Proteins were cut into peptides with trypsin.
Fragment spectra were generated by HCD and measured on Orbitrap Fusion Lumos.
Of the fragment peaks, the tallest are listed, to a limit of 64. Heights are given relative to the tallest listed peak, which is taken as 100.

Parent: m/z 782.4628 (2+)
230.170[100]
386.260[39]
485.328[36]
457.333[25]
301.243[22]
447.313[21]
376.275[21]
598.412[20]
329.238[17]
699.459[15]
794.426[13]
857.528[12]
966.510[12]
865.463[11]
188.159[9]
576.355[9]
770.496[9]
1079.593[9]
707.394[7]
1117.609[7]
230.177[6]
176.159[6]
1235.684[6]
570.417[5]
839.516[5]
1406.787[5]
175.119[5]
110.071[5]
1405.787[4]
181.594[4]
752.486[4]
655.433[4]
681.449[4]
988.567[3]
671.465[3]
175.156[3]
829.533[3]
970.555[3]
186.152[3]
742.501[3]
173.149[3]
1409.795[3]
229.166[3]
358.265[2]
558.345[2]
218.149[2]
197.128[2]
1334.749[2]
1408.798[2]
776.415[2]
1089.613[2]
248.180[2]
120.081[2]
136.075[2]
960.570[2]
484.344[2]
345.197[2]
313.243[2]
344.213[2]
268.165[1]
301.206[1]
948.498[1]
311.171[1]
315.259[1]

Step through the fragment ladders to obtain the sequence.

Precursor (2+) at m/z 782.4628: neutral mass 1562.911 Da.

With water plus a proton (19.018) as the starting point, the y ladder from the C-terminus reads:
y1 376.275: +357.257 = K(+229.16)
y2 447.313: +71.038 = A
y3 576.355: +129.042 = E
y4 707.394: +131.039 = M
y5 794.426: +87.032 = S
y6 865.463: +71.037 = A
y7 966.510: +101.047 = T
y8 1079.593: +113.083 = L/I
y 1235.684: +156.091 = maybe R, or G + V; order not shown
From the end of the y ladder to the whole peptide (MH+): 328.23 = V with the terminal +229.16

b series read N-terminus first; origin at a proton (1.007):
b1 329.238: +328.231 = V with the terminal +229.16
b2 386.260: +57.022 = G
b3 485.328: +99.068 = V
b4 598.412: +113.084 = L/I
b5 699.459: +101.047 = T
b6 770.496: +71.037 = A
b7 857.528: +87.032 = S
b8 988.567: +131.039 = M
b9 1117.609: +129.042 = E
End of the b ladder to MH+ - H2O: 428.30 = maybe A + K(+229.16); order not shown

Peptide matched to the spectrum: (tmt)-VGVLTASMEAK(tmt), computed mass 1562.911 Da. Note that the steps do not separate L from I.

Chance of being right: 0.99
Ions assigned: tag ion (230.170) | b2 (386.260) | b3 (485.328) | a3 (457.333) | a1 (301.243) | y2 (447.313) | y1 (376.275) | b4 (598.412) | b1 (329.238) | b5 (699.459) | y5 (794.426) | b7 (857.528) | y7 (966.510) | y6 (865.463) | y3 (576.355) | b6 (770.496) | y8 (1079.593) | y4 (707.394) | b9 (1117.609) | y10 (1235.684) | a4 (570.417) | b7-H2O (839.516) | b6-H2O (752.486) | b5-H2O (681.449) | b8 (988.567) | a5 (671.465) | a7 (829.533) | b8-H2O (970.555) | a6 (742.501) | a2 (358.265) | y3-H2O (558.345) | y5-H2O (776.415) | a9 (1089.613) | a8 (960.570) | y7-H2O (948.498)